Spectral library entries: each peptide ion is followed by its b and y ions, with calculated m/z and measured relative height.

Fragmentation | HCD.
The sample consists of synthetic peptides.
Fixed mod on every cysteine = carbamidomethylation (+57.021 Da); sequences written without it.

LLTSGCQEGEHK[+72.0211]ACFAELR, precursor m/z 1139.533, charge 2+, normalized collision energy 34
175.119 [68] [y1+], 227.175 [41] [b2+], 288.203 [100] [y2+], 417.246 [30] [y3+], 488.283 [39] [y4+],
635.351 [31] [y5+], 823.883 [82] [y13++]

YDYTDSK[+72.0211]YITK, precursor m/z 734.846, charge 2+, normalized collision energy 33
147.113 [29] [y1+], 248.160 [40] [y2+], 279.098 [95] [b2+], 361.245 [30] [y3+], 442.161 [9] [b3+],
524.308 [40] [y4+], 543.209 [6] [b4+], 658.235 [3] [b5+], 724.424 [18] [y5+], 811.456 [47] [y6+],
926.483 [89] [y7+], 945.384 [5] [b7+], 1027.531 [100] [y8+], 1190.594 [58] [y9+], 1305.621 [37] [y10+]

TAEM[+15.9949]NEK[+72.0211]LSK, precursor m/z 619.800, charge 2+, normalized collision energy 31
147.113 [39] [y1+], 173.092 [100] [b2+], 234.145 [73] [y2+], 302.135 [18] [b3+], 347.229 [36] [y3+],
395.719 [3] [y6++], 449.170 [7] [b4+], 469.237 [10] [y7++], 503.232 [4] [b8++], 533.758 [14] [y8++],
547.345 [34] [y4+], 569.276 [8] [y9++], 676.388 [19] [y5+], 692.256 [4] [b6+], 790.430 [55] [y6+],
892.372 [5] [b7+], 937.466 [33] [y7+], 1005.456 [2] [b8+], 1066.509 [37] [y8+], 1137.546 [2] [y9+]

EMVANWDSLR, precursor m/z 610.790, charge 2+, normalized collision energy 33
175.119 [22] [y1+], 261.090 [36] [b2+], 288.203 [5] [y2+], 338.674 [1] [y5++], 360.159 [6] [b3+],
375.235 [32] [y3+], 431.196 [1] [b4+], 490.262 [26] [y4+], 676.341 [38] [y5+], 790.384 [57] [y6+],
861.421 [100] [y7+], 960.490 [55] [y8+], 1091.530 [2] [y9+]

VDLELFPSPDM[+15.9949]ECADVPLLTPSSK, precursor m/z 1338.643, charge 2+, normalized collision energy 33
147.113 [6] [y1+], 215.103 [7] [b2+], 234.145 [15] [y2+], 321.177 [10] [y3+], 328.187 [15] [b3+],
418.230 [100] [y4+], 457.229 [24] [b4+], 519.277 [40] [y5+], 570.313 [7] [b5+], 632.361 [10] [y6+],
842.498 [82] [y8+], 941.567 [21] [y9+], 1127.631 [8] [y11+]

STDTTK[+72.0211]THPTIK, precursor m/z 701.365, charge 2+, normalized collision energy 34
147.113 [48] [y1+], 189.087 [28] [b2+], 260.197 [18] [y2+], 304.114 [12] [b3+], 405.162 [12] [b4+],
458.297 [100] [y4+], 499.287 [12] [y8++], 506.209 [9] [b5+], 595.356 [17] [y5+], 607.325 [13] [y10++],
696.404 [36] [y6+], 896.520 [50] [y7+], 997.568 [35] [y8+], 1098.615 [31] [y9+], 1213.642 [36] [y10+]

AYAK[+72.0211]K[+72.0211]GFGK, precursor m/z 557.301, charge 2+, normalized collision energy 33
147.113 [15] [y1+], 204.134 [18] [y2+], 235.108 [40] [b2+], 306.145 [4] [b3+], 351.203 [10] [y3+],
382.203 [1] [b6++], 404.732 [7] [y6++], 408.224 [40] [y4+], 440.250 [10] [y7++], 506.261 [3] [b4+],
521.782 [8] [y8++], 608.340 [54] [y5+], 706.377 [1] [b5+], 763.398 [1] [b6+], 808.456 [44] [y6+],
879.493 [100] [y7+], 967.488 [5] [b8+], 1042.557 [5] [y8+]

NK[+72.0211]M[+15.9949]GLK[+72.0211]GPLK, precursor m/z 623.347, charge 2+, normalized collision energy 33
147.113 [61] [y1+], 260.197 [10] [y2+], 315.166 [82] [b2+], 357.250 [24] [y3+], 414.271 [74] [y4+],
462.202 [9] [b3+], 466.268 [2] [y8++], 519.223 [8] [b4+], 566.326 [17] [y9++], 614.387 [37] [y5+],
632.307 [7] [b5+], 727.471 [13] [y6+], 784.493 [100] [y7+], 931.528 [71] [y8+]

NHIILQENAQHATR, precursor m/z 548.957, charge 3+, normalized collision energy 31
175.119 [94] [y1+], 242.635 [30] [y4++], 276.167 [17] [y2+], 296.184 [6] [b5++], 342.183 [24] [y6++],
347.204 [66] [y3+], 365.193 [21] [b3+], 399.204 [25] [y7++], 463.726 [36] [y8++], 478.277 [21] [b4+],
484.263 [100] [y4+], 527.755 [43] [y9++], 584.297 [92] [y10++], 591.361 [4] [b5+], 612.321 [64] [y5+],
640.839 [71] [y11++], 683.358 [57] [y6+], 697.381 [62] [y12++], 719.420 [2] [b6+], 797.401 [56] [y7+],
848.462 [2] [b7+], 926.444 [54] [y8+], 1054.502 [35] [y9+], 1167.587 [21] [y10+]

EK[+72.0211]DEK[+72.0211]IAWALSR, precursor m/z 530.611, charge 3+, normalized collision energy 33
175.119 [45] [y1+], 262.151 [11] [y2+], 316.679 [5] [y5++], 330.166 [33] [b2+], 375.235 [31] [y3+],
387.679 [12] [b5++], 445.193 [39] [b3+], 446.272 [89] [y4+], 574.235 [14] [b4+], 632.352 [100] [y5+],
703.389 [92] [y6+], 774.352 [36] [b5+], 816.473 [10] [y7+], 887.436 [7] [b6+], 958.473 [5] [b7+]